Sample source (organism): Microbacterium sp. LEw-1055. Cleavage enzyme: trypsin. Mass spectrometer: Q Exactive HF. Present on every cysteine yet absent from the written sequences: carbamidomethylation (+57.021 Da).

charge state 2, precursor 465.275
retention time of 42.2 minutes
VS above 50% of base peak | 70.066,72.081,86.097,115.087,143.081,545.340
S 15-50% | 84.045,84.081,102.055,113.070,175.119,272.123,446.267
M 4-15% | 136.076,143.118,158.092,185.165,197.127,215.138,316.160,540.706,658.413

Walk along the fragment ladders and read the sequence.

Precursor m/z 465.275 at 2+ works out to 928.535 Da neutral mass.

With water plus a proton (19.018) as the starting point, the y ladder from the C-terminus reads:
y1 175.119: +156.101 = R
y? 446.267: +271.148 = a gap consistent with D + R
y? 545.340: +99.073 = V
y? 658.413: +113.073 = L/I
Going from the last y ion to the whole peptide (MH+): 271.13 = a gap consistent with D + R

b series | from N-terminus | start H+ (1.007):
b2 143.081: +142.074 = maybe A + A
b3 272.123: +129.042 = E

Putting the steps together: [gap 142.074]ELV[gap 271.148]R. This is not a full sequence. L = Leu or Ile.

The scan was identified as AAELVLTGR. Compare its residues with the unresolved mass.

Gap 142.074 -> AA (142.074)
Gap 271.148 -> LTG (271.153)
The peptide's calculated mass is 928.534 Da.

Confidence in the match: 0.99
Fragment annotation: 72.081 [immonium V]; 84.045 [immonium E-H2O]; 86.097 [immonium L/I]; 102.055 [immonium E]; 115.087 [a2]; 143.081 [b2]; 158.092 [y1-NH3]; 175.119 [y1]; 197.127 [internal LT-H2O]; 215.138 [internal LT]; 272.123 [b3]; 316.160 [y3-NH3]; 446.267 [y4]; 545.340 [y5]; 658.413 [y6]